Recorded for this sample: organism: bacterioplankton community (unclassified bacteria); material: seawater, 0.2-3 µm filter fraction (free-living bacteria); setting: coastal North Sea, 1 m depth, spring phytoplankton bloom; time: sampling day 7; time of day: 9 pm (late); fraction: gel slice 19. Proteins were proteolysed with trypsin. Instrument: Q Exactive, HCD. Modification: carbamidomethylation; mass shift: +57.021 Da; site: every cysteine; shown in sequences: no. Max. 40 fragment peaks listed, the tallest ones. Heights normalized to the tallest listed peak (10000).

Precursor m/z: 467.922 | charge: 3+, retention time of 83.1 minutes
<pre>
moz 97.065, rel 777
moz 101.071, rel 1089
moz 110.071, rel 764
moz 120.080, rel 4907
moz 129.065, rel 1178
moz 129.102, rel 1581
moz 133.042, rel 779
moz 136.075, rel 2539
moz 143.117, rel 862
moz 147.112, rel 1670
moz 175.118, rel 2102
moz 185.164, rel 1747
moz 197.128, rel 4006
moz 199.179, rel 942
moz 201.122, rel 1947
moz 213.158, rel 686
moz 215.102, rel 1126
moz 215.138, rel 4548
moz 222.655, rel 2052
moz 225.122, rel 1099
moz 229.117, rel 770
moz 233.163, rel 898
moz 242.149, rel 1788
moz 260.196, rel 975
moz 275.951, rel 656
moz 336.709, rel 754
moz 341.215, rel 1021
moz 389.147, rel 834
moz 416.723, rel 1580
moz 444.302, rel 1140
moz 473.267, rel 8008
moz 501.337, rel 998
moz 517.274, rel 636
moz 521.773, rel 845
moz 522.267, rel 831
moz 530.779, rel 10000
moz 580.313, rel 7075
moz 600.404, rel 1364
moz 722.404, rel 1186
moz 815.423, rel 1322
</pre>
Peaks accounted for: {"y(1) +R": 175.12, "y(3) +RI": 444.30, "y(3)^2+": 222.66, "y(5)^2+ +LD": 336.71, "y(6)^2+ +C": 416.72, "y(7)^2+ +L": 473.27, "y(8)^2+ +D": 530.78, "y(9)^2+ +V": 580.31, "y(6)-17": 815.42, "y(8)-18^2+": 521.77, "y(8)-17^2+": 522.27, "b(2)-18": 225.12, "a(2)": 215.14, "int. IV-28": 185.16, "int. DL-28": 201.12, "int. IV": 213.16, "int. VD": 215.10, "int. DL": 229.12, "int. DLC": 389.15, "imm. C(cam)": 133.04}
Possible identities: {"EIVDLCLDRIR": 0.99}
Molecular formula: C59H104N18O19S; Calculated monoisotopic mass: 1400.7446 Da; Share of listed intensity explained: 62%; Bonds covered: 7 of 10; Neutral mass: 1400.744 Da; Stretches of unproven order: E1-I2, L7-D8, R9-I10